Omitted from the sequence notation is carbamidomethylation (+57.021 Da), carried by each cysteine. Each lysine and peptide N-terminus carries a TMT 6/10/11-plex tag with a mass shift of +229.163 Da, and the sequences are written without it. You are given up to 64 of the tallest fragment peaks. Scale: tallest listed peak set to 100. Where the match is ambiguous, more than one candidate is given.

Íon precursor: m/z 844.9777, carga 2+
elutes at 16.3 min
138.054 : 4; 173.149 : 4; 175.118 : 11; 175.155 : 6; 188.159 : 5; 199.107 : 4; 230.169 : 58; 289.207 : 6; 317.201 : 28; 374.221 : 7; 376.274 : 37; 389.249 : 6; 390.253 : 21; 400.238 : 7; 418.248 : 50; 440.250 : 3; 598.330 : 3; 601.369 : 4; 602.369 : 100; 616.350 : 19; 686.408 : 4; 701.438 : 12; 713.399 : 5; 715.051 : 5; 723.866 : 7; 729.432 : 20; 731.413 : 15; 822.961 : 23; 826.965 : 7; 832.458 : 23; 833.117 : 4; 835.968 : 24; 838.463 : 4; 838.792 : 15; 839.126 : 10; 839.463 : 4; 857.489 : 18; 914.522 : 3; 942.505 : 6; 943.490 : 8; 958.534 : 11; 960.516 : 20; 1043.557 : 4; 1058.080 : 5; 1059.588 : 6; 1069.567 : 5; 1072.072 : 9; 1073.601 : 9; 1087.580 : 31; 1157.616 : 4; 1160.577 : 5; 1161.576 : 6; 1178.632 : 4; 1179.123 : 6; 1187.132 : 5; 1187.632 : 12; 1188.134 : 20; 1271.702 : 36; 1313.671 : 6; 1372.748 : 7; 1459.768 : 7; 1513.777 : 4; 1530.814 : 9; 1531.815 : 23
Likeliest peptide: STPTIQTEPEK
How sure: 0.99
Also possible: none
Modified residues: only the fixed ones
Elemental formula: C68[13C]8H127N15[15N]2O25
Error: +0.6 ppm
Share of listed intensity explained: 70%
Backbone bonds with an ion: 8 of 10
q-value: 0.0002
Neutral mass: 1687.941 Da
Residues whose order the peaks leave open: P3-T4, P9-E10
Marked peaks: 602.369 -> y3, 230.169 -> whole tag, 418.248 -> b2, 376.274 -> y1, 1271.702 -> y9, 1087.580 -> b8, 317.201 -> b1, 835.968 -> prec-H2O++, 832.458 -> y5, 390.253 -> a2, 729.432 -> b5, 960.516 -> y6, 616.350 -> b4, 857.489 -> b6, 731.413 -> y4, 701.438 -> a5, 958.534 -> b7, 1073.601 -> y7, 943.490 -> y6-NH3, 400.238 -> b2-H2O, 1372.748 -> y10, 289.207 -> a1, 1059.588 -> a8, 1313.671 -> b10, 942.505 -> y6-H2O, 1069.567 -> b8-H2O, 713.399 -> y4-H2O, 199.107 -> internal-TP, 1157.616 -> y8-NH3, 440.250 -> internal-PTIQ

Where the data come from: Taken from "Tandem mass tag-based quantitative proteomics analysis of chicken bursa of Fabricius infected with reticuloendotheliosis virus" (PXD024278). Species: Gallus gallus. Experimental condition: strain: specific-pathogen-free chicken; material: bursa of Fabricius; fraction: 5. Digestion of the proteins employed trypsin. How were the spectra acquired? On Q Exactive Plus, using HCD.